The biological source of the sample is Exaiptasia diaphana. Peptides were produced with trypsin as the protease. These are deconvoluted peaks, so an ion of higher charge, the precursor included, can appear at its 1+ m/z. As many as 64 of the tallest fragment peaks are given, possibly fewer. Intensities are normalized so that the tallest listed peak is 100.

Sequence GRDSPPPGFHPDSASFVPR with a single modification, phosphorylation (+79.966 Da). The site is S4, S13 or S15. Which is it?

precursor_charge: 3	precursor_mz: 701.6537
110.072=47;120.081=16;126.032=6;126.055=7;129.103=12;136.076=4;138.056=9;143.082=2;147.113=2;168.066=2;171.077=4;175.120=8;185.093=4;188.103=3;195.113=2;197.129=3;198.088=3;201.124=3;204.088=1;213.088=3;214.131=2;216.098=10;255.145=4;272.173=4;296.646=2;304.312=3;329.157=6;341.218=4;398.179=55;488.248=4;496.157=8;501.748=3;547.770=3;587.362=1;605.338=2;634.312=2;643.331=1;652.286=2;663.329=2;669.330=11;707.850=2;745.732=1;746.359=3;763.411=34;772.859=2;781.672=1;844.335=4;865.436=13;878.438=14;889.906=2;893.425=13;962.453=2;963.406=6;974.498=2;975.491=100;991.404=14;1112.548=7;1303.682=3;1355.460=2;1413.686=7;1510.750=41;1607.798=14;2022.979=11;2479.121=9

For y7 at 763.411, y9 at 975.491 and y14 at 1510.750, S4 gives a match and placement on S13 gives none. Localization to S4 is in line with y7 at 763.411, y9 at 975.491 and y14 at 1510.750; localization to S15 is not. The modification is located at S4, i.e. GRDS(+79.97)PPPGFHPDSASFVPR.

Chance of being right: 99%
Annotated peaks: 175.12 (y1 +R); 272.17 (y2 +P); 605.34 (y5 +SFV); 763.41 (y7 +SA); 878.44 (y8 +D); 975.49 (y9 +P); 488.25 (y9^2); 1112.55 (y10 +H); 1413.69 (y13 +PGF); 1510.75 (y14 +P); 1607.80 (y15 +P); 214.13 (b2 +GR); 329.16 (b3 +D); 496.16 (b4 +S(+79.97)); 844.34 (b8); 991.40 (b9 +F); 255.15 (y2-NH3); 547.77 (y10-H2O^2); 398.18 (b4-H3PO4); 296.65 (b6-H3PO4^2); 746.36 (b8-H3PO4); 893.43 (b9-H3PO4); 963.41 (a9); 185.09 (PD-CO internal); 195.11 (PP internal); 197.13 (VP internal); 213.09 (PD internal); 110.07 (Imm-H); 120.08 (Imm-F)